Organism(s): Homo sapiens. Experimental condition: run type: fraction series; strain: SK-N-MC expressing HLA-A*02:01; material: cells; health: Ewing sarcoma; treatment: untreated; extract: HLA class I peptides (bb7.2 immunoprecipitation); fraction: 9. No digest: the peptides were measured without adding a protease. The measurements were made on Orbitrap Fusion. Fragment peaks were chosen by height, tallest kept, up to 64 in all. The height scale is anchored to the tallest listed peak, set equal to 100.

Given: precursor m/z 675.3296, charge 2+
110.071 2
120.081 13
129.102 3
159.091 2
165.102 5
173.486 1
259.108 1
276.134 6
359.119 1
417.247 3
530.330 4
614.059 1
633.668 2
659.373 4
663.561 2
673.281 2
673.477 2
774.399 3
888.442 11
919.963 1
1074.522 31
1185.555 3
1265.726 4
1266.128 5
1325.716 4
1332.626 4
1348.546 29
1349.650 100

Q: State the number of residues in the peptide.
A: 10 residues.

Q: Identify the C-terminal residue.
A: Leucine or isoleucine, written L/I.

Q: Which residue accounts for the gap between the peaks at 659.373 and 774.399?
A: The gap equals 115.026 and corresponds to aspartate (D), which has a residue mass of 115.027.

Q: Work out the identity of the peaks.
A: y3 = 417.25, y4 = 530.33, y5 = 659.37, y6 = 774.40, y7 = 888.44, y8 = 1074.52, b2 = 276.13, y9-NH3 = 1185.56, b2-NH3 = 259.11, precursor = 1349.65, internal NDE = 359.12, imm(F) = 120.08, imm(W) = 159.09

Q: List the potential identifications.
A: FQWNDEIREL
Confidence in the match: firm, 99%

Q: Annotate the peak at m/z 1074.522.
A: The peak at m/z 1074.522 is y8: the last 8 residues (WNDEIREL), charge 1+.

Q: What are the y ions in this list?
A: y3, y4, y5, y6, y7 and y8.

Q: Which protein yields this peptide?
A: Ubinuclein-1 (UBN1, Q9NPG3), residues 513 to 522.